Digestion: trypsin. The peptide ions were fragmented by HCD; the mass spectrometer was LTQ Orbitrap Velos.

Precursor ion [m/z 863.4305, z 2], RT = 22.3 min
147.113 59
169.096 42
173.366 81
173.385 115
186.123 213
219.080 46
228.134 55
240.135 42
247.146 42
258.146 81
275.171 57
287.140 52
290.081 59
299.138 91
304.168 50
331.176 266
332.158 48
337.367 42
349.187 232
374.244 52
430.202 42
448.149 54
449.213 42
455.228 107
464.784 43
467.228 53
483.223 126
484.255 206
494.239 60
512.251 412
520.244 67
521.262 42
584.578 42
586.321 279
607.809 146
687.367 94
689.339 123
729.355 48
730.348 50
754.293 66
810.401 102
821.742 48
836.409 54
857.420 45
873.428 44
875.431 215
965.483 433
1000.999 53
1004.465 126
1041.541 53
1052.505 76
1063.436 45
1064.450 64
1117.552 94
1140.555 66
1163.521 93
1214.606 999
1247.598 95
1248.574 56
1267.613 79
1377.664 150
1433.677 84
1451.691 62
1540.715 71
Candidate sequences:
- GKYYPLEGMTPDVQK	0.99
Modified residues: none
Molecular formula: C78H120N18O24S
Calculated mass: 1724.8444 Da
Matched intensity: 64%
Backbone bonds with an ion: 11 of 14
Measured neutral mass: 1724.846 Da
Residues whose order the peaks leave open: G1-K2, G8-M9, P11-D12
Peak annotations:
147.113 → y1
275.171 → y2
374.244 → y3
586.321 → y5
687.367 → y6
875.431 → y8
1004.465 → y9
1117.552 → y10
1214.606 → y11
607.809 → y11^2
1377.664 → y12
689.339 → y12^2
1540.715 → y13
186.123 → b2
349.187 → b3
512.251 → b4
520.244 → b9^2
1140.555 → b10
1451.691 → b13
258.146 → y2-NH3
857.420 → y8-H2O
169.096 → b2-NH3
331.176 → b3-H2O
332.158 → b3-NH3
494.239 → b4-H2O
1433.677 → b13-H2O
484.255 → a4
228.134 → int(VQ)
455.228 → int(KYY)